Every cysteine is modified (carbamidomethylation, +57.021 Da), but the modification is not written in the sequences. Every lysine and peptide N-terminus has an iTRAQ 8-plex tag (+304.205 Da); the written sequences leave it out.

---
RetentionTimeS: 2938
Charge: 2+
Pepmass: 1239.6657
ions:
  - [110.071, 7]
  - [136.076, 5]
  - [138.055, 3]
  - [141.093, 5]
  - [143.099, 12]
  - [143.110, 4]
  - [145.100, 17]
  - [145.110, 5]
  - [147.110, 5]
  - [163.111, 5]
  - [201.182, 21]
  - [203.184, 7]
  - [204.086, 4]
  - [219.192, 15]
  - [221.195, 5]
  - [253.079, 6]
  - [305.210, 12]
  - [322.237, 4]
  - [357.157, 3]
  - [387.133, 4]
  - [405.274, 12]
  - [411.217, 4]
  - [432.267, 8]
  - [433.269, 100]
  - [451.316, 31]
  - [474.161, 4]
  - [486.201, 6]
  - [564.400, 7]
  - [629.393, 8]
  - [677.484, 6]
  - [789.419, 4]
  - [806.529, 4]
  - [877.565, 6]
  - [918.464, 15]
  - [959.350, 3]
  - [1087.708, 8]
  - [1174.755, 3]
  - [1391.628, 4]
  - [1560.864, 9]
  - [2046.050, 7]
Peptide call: QPVCEPCESPIAELIK [almost certain, 99%]
Molecular formula: C94[13C]14H180N26[15N]2O33S2
Calculated mass: 2477.3119 Da
Bonds covered: 11 of 15
Observed mass: 2477.317 Da
Order taken from the database: P2-V3, P6-E8, P10-I11
Identified fragments: 305.210 tag ion, 357.157 int. PVC, 387.133 int. CEP, 405.274 a(1), 433.269 b(1), 451.316 y(1), 474.161 int. PCES, 486.201 int. PVCE, 564.400 y(2), 629.393 b(3), 677.484 y(3), 789.419 b(4), 806.529 y(4), 877.565 y(5), 918.464 b(5), 1087.708 y(7), 1174.755 y(8), 1391.628 b(9), 1560.864 y(11), 2046.050 y(15)

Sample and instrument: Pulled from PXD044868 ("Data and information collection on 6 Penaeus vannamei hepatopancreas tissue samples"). Derived from Penaeus vannamei. The sample: material: hepatopancreas; treatment: white spot syndrome virus infection; time: 12 h post infection. Cleavage enzyme: trypsin. Spectrometer: Q Exactive HF.